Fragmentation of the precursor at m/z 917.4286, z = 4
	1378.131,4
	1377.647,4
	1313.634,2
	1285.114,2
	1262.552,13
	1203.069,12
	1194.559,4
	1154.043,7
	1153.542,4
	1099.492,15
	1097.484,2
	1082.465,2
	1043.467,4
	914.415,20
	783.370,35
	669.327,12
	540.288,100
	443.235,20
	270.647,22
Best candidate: EGNDFYHEMKDSNVLDKVALVYGQMNEPPGNR [90%]
Matched intensity: 94%; Cleavages seen: 8 of 31; Neutral mass: 3665.685 Da; Order taken from the database: E1-L20, G23-Q24, P29-R32
Peak assignments: y4 at 443.235 | y5 at 540.288 | y5(2+) at 270.647 | y6 at 669.327 | y7 at 783.370 | y8 at 914.415 | y10 at 1099.492 | y11 at 1262.552 | b20(2+) at 1153.542 | b21(2+) at 1203.069 | y10-17 at 1082.465 | b21-17(2+) at 1194.559 | b20(2+)+i at 1154.043

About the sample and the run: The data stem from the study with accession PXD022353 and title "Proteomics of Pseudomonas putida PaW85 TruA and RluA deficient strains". Sample: Pseudomonas putida KT2440. Sample details: strain: PaW85 (KT2440 isogenic); material: whole cells; genotype: rluA deletion; medium: M9 glucose + casamino acids; time: mid-log phase. The protein sample was treated with trypsin for digestion. Instrument for these spectra: LTQ Orbitrap XL.